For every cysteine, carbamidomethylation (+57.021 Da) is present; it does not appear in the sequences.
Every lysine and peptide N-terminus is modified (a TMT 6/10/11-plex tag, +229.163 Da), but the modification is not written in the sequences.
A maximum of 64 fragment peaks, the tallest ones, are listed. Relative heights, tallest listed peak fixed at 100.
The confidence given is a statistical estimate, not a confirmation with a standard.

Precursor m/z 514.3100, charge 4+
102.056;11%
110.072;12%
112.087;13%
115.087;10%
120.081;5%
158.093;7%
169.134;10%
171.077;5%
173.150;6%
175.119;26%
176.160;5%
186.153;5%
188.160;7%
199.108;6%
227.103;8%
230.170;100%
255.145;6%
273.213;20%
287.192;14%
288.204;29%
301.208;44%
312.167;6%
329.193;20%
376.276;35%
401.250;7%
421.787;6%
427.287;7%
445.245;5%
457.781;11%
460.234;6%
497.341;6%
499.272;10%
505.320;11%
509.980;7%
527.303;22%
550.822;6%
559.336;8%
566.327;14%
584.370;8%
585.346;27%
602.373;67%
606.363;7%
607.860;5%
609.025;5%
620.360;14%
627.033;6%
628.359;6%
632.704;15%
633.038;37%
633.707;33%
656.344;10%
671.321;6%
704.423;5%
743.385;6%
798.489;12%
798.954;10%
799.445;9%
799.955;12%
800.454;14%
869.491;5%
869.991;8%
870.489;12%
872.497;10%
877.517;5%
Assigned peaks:
| m/z | ion |
|---|---|
| 102.056 | immonium E |
| 112.087 | immonium R-17 |
| 230.170 | intact tag |
| 273.213 | a1 |
| 301.208 | b1 |
| 376.276 | y1 |
| 505.320 | y2 |
| 509.980 | y9^3+ |
| 527.303 | b3 |
| 550.822 | b6^2+ |
| 585.346 | y11^3+ |
| 602.373 | y3 |
| 620.360 | b7-17^2+ |
| 656.344 | b4 |
| 743.385 | b5 |
| 798.489 | y5 |
| 877.517 | y11^2+ |
Call: APEESKRPVPEK
Conf.: 90%
Explained intensity: 46%; Source protein: Titin (Ttn, A2ASS6); Measured neutral mass: 2053.211 Da

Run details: Sample species: Mus musculus. Experimental condition: material: skeletal muscle. The peptides come from proteins digested with trypsin. MS/MS acquired on Q Exactive HF.